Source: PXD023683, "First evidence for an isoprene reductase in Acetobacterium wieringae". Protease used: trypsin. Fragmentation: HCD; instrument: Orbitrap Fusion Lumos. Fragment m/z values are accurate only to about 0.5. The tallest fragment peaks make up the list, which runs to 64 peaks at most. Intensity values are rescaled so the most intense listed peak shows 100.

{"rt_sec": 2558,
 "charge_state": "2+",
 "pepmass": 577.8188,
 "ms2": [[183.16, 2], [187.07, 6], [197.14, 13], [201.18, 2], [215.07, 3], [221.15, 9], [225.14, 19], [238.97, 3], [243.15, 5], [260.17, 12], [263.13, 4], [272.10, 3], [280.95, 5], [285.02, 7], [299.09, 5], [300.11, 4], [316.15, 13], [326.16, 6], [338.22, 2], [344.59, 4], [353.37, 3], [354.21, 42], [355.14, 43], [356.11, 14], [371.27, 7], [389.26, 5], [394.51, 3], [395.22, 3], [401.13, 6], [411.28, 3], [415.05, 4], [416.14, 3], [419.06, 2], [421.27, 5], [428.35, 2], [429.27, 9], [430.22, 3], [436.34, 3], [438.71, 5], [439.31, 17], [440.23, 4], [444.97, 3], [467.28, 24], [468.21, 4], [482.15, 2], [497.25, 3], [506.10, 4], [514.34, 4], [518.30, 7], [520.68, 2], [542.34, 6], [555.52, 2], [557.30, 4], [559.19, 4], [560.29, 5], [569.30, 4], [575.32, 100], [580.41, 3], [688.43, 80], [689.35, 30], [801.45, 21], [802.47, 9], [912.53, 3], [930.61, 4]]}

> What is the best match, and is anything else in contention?
1. [Gln->pyro-Glu]-QLEILGEELK (prob. 99%)

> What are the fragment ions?
a2 197.14; b2 225.14; y2-NH3 243.15; y2 260.17; a3 326.16; b3 354.21; y3-H2O 371.27; y3 389.26; a4 439.31; b4 467.28; b4 iso1 468.21; y4 518.30; y5-H2O 557.30; y5 575.32; b5 580.41; y6 688.43; y6 iso1 689.35; y7 801.45; y7 iso1 802.47; y8-H2O 912.53; y8 930.61